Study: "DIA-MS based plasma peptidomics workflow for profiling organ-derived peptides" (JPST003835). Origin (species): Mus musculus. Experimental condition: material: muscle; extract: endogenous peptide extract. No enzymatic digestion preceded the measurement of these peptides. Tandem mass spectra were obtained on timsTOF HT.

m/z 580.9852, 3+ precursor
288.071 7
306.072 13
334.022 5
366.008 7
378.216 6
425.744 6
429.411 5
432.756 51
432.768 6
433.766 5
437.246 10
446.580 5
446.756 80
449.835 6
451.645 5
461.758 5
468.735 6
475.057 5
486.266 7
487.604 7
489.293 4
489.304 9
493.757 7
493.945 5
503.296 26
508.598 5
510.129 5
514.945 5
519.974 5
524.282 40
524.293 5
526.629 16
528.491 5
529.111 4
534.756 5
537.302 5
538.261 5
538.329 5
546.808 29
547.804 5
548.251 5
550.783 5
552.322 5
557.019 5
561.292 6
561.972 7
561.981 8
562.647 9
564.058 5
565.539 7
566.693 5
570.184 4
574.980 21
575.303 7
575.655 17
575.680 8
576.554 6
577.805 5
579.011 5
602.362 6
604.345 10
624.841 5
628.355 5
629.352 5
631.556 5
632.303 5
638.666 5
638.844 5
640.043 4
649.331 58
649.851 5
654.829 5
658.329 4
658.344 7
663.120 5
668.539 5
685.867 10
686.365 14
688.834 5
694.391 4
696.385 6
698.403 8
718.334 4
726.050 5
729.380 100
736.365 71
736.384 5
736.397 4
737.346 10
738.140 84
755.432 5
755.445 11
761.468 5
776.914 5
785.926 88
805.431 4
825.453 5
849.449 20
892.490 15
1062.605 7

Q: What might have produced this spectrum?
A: {"GLLSDRLHISPDRVY": "high"}

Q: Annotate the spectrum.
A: y12++ 729.380, y13++ 785.926, b8++ 446.756, y6+ 736.365, y5+ 649.331, y13+++ 524.282, b10++ 546.808, b9++ 503.296, parent-H2O+++ 574.980, y7+ 849.449, b8+ 892.490, y11++ 13C 686.365, b7+ 755.445, y11++ 685.867, y3+ 437.246, y14+++ 561.981, parent-NH3+++ 575.303, y8++ 493.757, y5-NH3+ 632.303, y13-H2O++ 776.914, y10++ 628.355